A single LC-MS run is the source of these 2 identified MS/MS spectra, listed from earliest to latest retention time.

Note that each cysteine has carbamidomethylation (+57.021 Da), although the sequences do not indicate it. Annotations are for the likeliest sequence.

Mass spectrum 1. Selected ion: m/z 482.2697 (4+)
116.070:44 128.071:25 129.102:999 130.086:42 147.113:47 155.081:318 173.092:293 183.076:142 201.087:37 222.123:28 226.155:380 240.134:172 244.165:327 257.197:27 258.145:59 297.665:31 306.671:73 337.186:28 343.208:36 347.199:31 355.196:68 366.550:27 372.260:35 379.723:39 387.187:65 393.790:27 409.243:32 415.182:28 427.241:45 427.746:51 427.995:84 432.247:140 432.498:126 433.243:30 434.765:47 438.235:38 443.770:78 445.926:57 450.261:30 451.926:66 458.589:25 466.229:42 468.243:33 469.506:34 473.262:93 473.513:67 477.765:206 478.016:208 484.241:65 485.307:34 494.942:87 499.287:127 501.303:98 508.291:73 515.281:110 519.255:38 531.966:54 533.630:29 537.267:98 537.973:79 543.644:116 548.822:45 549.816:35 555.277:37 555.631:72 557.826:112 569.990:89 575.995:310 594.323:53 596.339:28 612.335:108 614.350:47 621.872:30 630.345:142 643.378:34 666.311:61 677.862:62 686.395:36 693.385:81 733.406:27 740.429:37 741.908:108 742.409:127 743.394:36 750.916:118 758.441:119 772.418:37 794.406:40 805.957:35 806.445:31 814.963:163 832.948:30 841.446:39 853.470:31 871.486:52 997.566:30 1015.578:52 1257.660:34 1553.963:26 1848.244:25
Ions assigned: 147.11 [y1]; 244.17 [y2]; 372.26 [y3]; 501.30 [y4]; 630.35 [y5]; 758.44 [y6]; 379.72 [y6 2+]; 443.77 [y7 2+]; 1015.58 [y8]; 508.29 [y8 2+]; 557.83 [y9 2+]; 621.87 [y10 2+]; 686.40 [y11 2+]; 750.92 [y12 2+]; 814.96 [y13 2+]; 543.64 [y13 3+]; 576.00 [y14 3+]; 432.25 [y14 4+]; 201.09 [b2]; 555.28 [b5]; 129.10 [y1-H2O]; 130.09 [y1-NH3]; 226.16 [y2-H2O]; 612.34 [y5-H2O]; 306.67 [y5-H2O 2+]; 740.43 [y6-H2O]; 434.77 [y7-H2O 2+]; 997.57 [y8-H2O]; 499.29 [y8-H2O 2+]; 548.82 [y9-H2O 2+]; 741.91 [y12-H2O 2+]; 742.41 [y12-NH3 2+]; 805.96 [y13-H2O 2+]; 806.45 [y13-NH3 2+]; 183.08 [b2-H2O]; 537.27 [b5-H2O]; 666.31 [b6-H2O]; 794.41 [b7-H2O]; 832.95 [b14-H2O 2+]; 173.09 [a2]; 477.77 [precursor-H2O 4+]; 478.02 [precursor-NH3 4+]; 240.13 [internal KE-H2O]; 257.20 [internal KK]; 258.15 [internal KE]; 337.19 [internal PKE-H2O]; 355.20 [internal PKE]; 387.19 [internal KEE]; 484.24 [internal PKEE]; 485.31 [internal KVEK]; 515.28 [internal KEEK]; 432.50 [y14 4+ isotope]
ID: EAPKEEKVEKKEEKPK - 99%
PTMs: none
Protein's organism: Homo sapiens

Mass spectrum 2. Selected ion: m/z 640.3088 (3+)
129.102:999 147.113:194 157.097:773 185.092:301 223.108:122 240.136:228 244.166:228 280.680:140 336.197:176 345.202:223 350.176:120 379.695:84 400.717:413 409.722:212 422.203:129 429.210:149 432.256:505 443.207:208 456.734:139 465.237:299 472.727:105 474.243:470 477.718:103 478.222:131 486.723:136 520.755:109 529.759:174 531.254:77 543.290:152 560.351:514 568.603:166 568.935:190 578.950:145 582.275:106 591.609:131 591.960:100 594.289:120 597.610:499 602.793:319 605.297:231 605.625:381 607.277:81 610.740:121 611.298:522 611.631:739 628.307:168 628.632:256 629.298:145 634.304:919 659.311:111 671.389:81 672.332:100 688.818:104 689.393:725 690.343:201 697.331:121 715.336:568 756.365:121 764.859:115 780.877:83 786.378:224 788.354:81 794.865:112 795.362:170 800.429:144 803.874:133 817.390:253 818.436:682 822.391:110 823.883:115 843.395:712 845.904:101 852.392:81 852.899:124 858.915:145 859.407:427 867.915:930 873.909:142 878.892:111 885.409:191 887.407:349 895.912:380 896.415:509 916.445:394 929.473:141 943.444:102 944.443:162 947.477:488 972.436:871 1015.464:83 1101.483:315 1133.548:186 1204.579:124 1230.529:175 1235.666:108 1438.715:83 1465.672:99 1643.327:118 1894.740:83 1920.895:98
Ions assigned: 147.11 [y1]; 432.26 [y3]; 560.35 [y4]; 280.68 [y4 2+]; 689.39 [y5]; 345.20 [y5 2+]; 818.44 [y6]; 409.72 [y6 2+]; 947.48 [y7]; 474.24 [y7 2+]; 1133.55 [y9]; 1204.58 [y10]; 602.79 [y10 2+]; 688.82 [y12 2+]; 817.39 [y14 2+]; 867.92 [y15 2+]; 578.95 [y15 3+]; 916.45 [y16 2+]; 611.30 [y16 3+]; 185.09 [b2]; 543.29 [b5]; 715.34 [b7]; 786.38 [b8]; 843.40 [b9]; 422.20 [b9 2+]; 972.44 [b10]; 486.72 [b10 2+]; 1101.48 [b11]; 1230.53 [b12]; 822.39 [b15 2+]; 129.10 [y1-H2O]; 671.39 [y5-H2O]; 336.20 [y5-H2O 2+]; 800.43 [y6-H2O]; 400.72 [y6-H2O 2+]; 929.47 [y7-H2O]; 465.24 [y7-H2O 2+]; 529.76 [y8-H2O 2+]; 858.92 [y15-H2O 2+]; 859.41 [y15-NH3 2+]; 697.33 [b7-H2O]; 477.72 [b10-H2O 2+]; 157.10 [a2]; 944.44 [a10]; 634.30 [precursor-H2O 3+]; 628.31 [internal PTTRGD]; 611.63 [y16 3+ isotope]
ID: SPTTRGDAGEEEEKREK - 99%
PTMs: none
Protein's organism: Homo sapiens

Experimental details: This sample is of Homo sapiens origin. The digesting enzyme was trypsin. Note that fragmentation was by HCD.